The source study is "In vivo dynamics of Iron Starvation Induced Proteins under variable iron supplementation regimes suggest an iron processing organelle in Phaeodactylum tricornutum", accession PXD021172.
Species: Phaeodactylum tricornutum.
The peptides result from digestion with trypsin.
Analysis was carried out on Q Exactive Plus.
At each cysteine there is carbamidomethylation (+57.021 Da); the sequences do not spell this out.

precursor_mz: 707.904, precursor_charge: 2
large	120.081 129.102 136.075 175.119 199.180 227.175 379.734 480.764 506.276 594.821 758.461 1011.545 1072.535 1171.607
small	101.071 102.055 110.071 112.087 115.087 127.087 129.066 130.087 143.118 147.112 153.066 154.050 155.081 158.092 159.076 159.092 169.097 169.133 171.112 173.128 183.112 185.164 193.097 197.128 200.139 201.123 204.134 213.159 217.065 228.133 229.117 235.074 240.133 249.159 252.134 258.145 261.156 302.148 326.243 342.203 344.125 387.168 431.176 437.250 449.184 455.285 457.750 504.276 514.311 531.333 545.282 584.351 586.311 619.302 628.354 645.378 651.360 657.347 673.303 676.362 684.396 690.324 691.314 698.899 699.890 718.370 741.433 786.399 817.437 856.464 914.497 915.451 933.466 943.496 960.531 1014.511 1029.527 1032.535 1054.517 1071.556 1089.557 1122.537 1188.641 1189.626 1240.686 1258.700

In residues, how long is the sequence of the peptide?
Peptide length = 12 residues.

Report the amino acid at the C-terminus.
Arginine [R].

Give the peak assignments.
Imm-E 102.055
Imm-R-17 112.087
y1-17 158.092
int. SI-28 173.128
y1 175.119
int. SI-18 183.112
int. LV-28 185.164
a2 199.180
int. IN-28 200.139
int. SI 201.123
int. LV 213.159
b2 227.175
int. IN 228.133
int. VE 229.117
b3 326.243
int. LVE 342.203
y6^2 379.734
int. VESD 431.176
y7^2 437.250
b4 455.285
y8^2 480.764
y4-17 514.311
y4 531.333
y9^2 545.282
y10-17^2 586.311
y10^2 594.821
y5-17 628.354
y5 645.378
y11^2 651.360
b6 657.347
p-18^2 698.899
y6-17 741.433
y6 758.461
y7-17 856.464
y8-17 943.496
y9-18 1071.556
y9-17 1072.535
y9 1089.557
y10-17 1171.607
y10 1188.641
b11 1240.686

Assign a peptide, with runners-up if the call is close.
LLVESDINSIRR (confident, 99%)

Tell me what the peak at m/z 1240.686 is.
The annotation at m/z 1240.686 is b11, which stands for the first 11 residues (LLVESDINSIR), charge 1+.

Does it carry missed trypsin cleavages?
1, located after R11.

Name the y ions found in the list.
y1, y4, y5, y6, y7, y8, y9, y10 and y11.